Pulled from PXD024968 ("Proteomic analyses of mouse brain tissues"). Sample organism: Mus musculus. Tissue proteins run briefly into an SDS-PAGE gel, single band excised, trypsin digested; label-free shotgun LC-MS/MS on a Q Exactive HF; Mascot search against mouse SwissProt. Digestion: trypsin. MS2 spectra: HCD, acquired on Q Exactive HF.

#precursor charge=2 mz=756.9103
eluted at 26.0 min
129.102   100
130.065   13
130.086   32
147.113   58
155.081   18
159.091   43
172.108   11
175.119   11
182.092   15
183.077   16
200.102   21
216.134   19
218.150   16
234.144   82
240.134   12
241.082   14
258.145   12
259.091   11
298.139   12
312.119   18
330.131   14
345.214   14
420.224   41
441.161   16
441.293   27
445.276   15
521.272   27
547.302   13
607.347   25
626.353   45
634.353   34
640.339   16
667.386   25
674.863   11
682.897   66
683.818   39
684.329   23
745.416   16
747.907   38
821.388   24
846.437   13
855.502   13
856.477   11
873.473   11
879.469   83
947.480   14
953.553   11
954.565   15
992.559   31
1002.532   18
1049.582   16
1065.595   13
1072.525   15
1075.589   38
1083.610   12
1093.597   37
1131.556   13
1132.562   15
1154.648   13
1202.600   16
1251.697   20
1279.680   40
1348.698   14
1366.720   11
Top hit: VKGRPEPDITWSK
P(correct): 0.99
Modifications: none; Monoisotopic mass: 1511.8096 Da; Backbone bonds with an ion: 7 of 12; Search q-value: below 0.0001; Source protein: Titin (Ttn, A2ASS6); Protein positions: 19721-19733; Organism: Mus musculus
Fragment ions:
129.102   100 <y1-H2O>
130.065   13 <unknown>
130.086   32 <y1-NH3>
147.113   58 <y1>
155.081   18 <unknown>
159.091   43 <imm W>
172.108   11 <unknown>
175.119   11 <unknown>
182.092   15 <unknown>
183.077   16 <unknown>
200.102   21 <unknown>
216.134   19 <y2-H2O>
218.150   16 <unknown>
234.144   82 <y2>
240.134   12 <unknown>
241.082   14 <unknown>
258.145   12 <unknown>
259.091   11 <unknown>
298.139   12 <unknown>
312.119   18 <unknown>
330.131   14 <unknown>
345.214   14 <unknown>
420.224   41 <y3>
441.161   16 <unknown>
441.293   27 <b4>
445.276   15 <unknown>
521.272   27 <y4>
547.302   13 <b10^2>
607.347   25 <unknown>
626.353   45 <unknown>
634.353   34 <y5>
640.339   16 <b11^2>
667.386   25 <b6>
674.863   11 <unknown>
682.897   66 <unknown>
683.818   39 <unknown>
684.329   23 <unknown>
745.416   16 <unknown>
747.907   38 <p-H2O^2>
821.388   24 <unknown>
846.437   13 <y7>
855.502   13 <unknown>
856.477   11 <unknown>
873.473   11 <unknown>
879.469   83 <b8>
947.480   14 <unknown>
953.553   11 <unknown>
954.565   15 <unknown>
992.559   31 <b9>
1002.532   18 <unknown>
1049.582   16 <unknown>
1065.595   13 <unknown>
1072.525   15 <y9>
1075.589   38 <b10-H2O>
1083.610   12 <unknown>
1093.597   37 <b10>
1131.556   13 <unknown>
1132.562   15 <unknown>
1154.648   13 <unknown>
1202.600   16 <unknown>
1251.697   20 <unknown>
1279.680   40 <b11>
1348.698   14 <b12-H2O>
1366.720   11 <b12>